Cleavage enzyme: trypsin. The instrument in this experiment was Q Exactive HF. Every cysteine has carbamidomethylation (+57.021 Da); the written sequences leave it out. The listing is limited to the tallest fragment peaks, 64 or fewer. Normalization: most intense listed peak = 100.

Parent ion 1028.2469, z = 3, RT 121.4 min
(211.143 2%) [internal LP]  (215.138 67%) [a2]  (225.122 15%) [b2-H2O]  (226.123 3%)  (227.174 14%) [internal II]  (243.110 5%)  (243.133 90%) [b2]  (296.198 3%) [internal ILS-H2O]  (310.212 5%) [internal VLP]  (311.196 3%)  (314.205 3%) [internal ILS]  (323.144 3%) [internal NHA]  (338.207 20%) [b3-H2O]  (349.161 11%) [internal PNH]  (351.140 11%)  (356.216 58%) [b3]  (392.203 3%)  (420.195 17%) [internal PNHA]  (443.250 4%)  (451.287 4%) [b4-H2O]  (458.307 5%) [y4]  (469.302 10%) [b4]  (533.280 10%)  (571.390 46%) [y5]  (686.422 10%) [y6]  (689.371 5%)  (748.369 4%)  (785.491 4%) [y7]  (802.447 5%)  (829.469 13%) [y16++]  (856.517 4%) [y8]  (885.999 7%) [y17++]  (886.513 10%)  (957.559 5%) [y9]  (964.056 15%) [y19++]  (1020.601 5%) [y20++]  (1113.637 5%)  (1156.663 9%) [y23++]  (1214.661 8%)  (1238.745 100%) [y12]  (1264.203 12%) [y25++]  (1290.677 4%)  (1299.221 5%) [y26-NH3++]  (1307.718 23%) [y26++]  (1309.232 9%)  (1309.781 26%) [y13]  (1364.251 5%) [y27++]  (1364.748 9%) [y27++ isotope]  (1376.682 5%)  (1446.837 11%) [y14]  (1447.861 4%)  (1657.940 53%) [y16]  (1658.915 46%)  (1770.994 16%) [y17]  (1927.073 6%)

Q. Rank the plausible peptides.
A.
  EIILSTNSGQIGVLPNHAPIATAVDIGILR, confident, 99%